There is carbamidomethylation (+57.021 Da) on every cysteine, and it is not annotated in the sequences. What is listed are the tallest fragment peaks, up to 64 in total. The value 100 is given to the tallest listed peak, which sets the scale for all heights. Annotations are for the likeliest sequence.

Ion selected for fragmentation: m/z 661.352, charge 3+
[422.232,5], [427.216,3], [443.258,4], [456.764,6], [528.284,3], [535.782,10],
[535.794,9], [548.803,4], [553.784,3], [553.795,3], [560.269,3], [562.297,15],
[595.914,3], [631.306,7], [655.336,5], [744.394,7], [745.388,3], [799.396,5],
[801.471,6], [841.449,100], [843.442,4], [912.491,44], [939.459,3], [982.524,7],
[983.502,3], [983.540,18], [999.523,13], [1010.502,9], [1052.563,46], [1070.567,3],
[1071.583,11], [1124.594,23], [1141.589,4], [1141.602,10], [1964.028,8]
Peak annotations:
y4 560.269
y5 +A 631.306
y6 +I 744.394
y7 +P 841.449
y9 +SA 999.523
b8 912.491
b9 +A 983.540
b10 +S 1070.567
b10++ 535.782
b11 +A 1141.602
b10-H2O 1052.563
b11-NH3 1124.594
b11-H2O++ 562.297
p-H2O+++ 655.336
Candidate sequences:
1. ILLHYSGQASAPIAYSYK, probable, 90%
Calculated mass: 1981.0309 Da; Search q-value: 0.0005; Measured neutral mass: 1981.034 Da; Order not shown by the fragments: I1-Q8, Y15-K18

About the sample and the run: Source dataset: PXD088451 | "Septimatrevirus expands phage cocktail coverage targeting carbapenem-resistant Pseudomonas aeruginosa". Digestion protease: trypsin. MS instrument: timsTOF HT.